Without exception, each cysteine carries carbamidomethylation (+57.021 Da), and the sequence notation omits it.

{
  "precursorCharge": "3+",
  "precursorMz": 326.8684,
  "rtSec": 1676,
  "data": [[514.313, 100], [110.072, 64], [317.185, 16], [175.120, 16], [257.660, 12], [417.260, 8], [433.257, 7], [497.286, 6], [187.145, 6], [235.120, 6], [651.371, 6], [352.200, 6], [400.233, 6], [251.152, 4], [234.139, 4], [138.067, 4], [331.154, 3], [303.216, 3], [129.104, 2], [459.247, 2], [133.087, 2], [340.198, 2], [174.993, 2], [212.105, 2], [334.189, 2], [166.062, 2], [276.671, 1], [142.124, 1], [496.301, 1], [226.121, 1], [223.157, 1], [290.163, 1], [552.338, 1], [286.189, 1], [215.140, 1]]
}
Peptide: ITLHPNKR
Reliability: 0.99
Next best: n/a
Molecular formula: C43H75N15O11
Monoisotopic mass: 977.5770 Da
Matched intensity: 85%
Cleavages seen: 7 of 7
Species: Homo sapiens
Observed mass: 977.583 Da
Assigned peaks: imm H (110.072), y1 (175.120), a2 (187.145), internal-PN (212.105), b2 (215.140), internal-LH-CO (223.157), internal-HP (235.120), internal-LH (251.152), y4²⁺ (257.660), y2-NH3 (286.189), y2 (303.216), internal-TLH-H2O (334.189), internal-PNK (340.198), internal-TLH (352.200), y3-NH3 (400.233), y3 (417.260), y7²⁺ (433.257), y4-H2O (496.301), y4-NH3 (497.286), y4 (514.313), y5 (651.371)

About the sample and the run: The sample was obtained from Homo sapiens. Fragmentation | HCD.